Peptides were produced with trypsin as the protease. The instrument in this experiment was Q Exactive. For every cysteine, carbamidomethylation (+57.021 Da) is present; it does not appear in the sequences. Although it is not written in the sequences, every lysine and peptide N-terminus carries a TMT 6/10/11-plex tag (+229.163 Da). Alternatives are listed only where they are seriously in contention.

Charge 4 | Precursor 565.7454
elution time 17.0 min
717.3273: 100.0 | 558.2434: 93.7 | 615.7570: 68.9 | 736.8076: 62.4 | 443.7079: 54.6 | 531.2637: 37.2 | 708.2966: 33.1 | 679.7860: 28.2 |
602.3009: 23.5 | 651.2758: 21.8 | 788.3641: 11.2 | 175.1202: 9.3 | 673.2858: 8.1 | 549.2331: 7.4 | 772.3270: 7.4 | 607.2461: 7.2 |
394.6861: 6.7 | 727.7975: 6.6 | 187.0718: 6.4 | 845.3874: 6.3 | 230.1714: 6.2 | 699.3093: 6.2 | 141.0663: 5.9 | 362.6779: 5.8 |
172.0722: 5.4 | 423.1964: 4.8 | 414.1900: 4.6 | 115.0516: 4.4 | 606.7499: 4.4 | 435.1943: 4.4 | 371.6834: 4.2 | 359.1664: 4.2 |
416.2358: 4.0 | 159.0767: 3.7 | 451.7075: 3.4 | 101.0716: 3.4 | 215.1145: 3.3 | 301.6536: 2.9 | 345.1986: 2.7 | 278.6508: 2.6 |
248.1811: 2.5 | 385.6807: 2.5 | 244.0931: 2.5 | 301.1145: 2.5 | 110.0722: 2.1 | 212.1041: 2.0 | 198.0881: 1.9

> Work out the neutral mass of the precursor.
Evaluating 4 × (m/z − 1.00728) gives 2258.952 Da.

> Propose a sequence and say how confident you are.
DADADAGGGADGGDGRGGHSCR
Probability: 0.99
Not ruled out: none

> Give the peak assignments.
- 110.0722: imm. H
- 115.0516: int(GG)
- 159.0767: int(AD-28)
- 172.0722: int(GGG)
- 175.1202: y_1
- 187.0718: int(AD)
- 230.1714: cleaved tag
- 244.0931: int(DAG)
- 301.1145: int(DAGG)
- 345.1986: b_1
- 416.2358: b_2
- 435.1943: y_8-17^2
- 443.7079: y_8^2
- 531.2637: b_3
- 549.2331: y_11-18^2
- 558.2434: y_11^2
- 602.3009: b_4
- 606.7499: y_12-18^2
- 607.2461: y_12-17^2
- 615.7570: y_12^2
- 651.2758: y_13^2
- 673.2858: y_6
- 679.7860: y_14^2
- 708.2966: y_15^2
- 717.3273: b_5
- 727.7975: y_16-18^2
- 736.8076: y_16^2
- 772.3270: y_17^2
- 788.3641: b_6
- 845.3874: b_7

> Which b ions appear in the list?
b1, b2, b3, b4, b5, b6 and b7.

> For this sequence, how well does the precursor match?
Computed m/z 565.7453, giving +0.1 ppm error.

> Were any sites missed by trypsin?
n = 1; after R16.